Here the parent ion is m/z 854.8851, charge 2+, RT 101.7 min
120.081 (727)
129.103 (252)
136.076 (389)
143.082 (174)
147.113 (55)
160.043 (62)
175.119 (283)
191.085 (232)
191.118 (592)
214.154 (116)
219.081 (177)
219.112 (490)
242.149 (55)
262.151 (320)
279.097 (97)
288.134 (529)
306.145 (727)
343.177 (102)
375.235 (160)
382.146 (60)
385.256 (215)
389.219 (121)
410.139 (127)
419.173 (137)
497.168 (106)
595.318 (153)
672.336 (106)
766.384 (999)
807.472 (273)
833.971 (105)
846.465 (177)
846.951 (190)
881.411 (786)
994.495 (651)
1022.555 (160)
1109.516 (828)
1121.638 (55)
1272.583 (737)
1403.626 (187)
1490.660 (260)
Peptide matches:
- AFSMYDLDGNGYISR	high
Theoretical neutral mass: 1707.7563 Da
Explained intensity: 81%
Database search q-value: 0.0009
Neutral mass: 1707.756 Da
Termini: one end was not made by the enzyme
Residues the ladder does not order: A1-F2, G9-N10, G11-Y12
Annotated peaks:
| m/z | ion |
|---|---|
| 120.081 | imm(F) |
| 136.076 | imm(Y) |
| 175.119 | y1 |
| 191.085 | internal SM-CO |
| 191.118 | a2 |
| 219.081 | internal SM |
| 219.112 | b2 |
| 262.151 | y2 |
| 279.097 | internal YD |
| 288.134 | b3-H2O |
| 306.145 | b3 |
| 375.235 | y3 |
| 410.139 | internal MYD |
| 419.173 | b4-H2O |
| 497.168 | internal SMYD |
| 595.318 | y5 |
| 766.384 | y7 |
| 881.411 | y8 |
| 994.495 | y9 |
| 1109.516 | y10 |
| 1272.583 | y11 |
| 1403.626 | y12 |
| 1490.660 | y13 |

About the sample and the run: Species sampled: Nematostella vectensis. The digestion used trypsin. Fragment spectra were generated by HCD and measured on Q Exactive.